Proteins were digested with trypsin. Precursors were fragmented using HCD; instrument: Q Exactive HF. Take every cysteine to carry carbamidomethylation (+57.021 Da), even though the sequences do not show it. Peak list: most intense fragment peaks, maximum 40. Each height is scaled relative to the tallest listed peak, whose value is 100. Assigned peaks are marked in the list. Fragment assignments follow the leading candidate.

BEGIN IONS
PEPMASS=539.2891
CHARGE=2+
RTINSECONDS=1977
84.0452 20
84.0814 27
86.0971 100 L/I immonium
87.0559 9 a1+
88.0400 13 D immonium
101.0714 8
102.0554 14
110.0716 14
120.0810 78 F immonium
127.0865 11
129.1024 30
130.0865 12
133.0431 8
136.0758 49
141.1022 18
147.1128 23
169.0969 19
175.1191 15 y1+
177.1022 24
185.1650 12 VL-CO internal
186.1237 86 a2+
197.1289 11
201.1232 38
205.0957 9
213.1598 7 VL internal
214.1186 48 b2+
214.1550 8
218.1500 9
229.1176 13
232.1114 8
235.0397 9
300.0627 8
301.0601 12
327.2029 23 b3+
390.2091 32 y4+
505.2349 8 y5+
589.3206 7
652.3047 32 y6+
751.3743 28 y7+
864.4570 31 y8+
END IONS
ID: NVLVFDTGGR
Posterior probability: 0.99
Lower-ranked matches: nothing close
Elemental formula: C47H76N14O15
Calculated mass: 1076.5615 Da
Matched intensity: 56%
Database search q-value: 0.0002
Observed mass: 1076.564 Da
Order taken from the database: N1-V2, T7-G9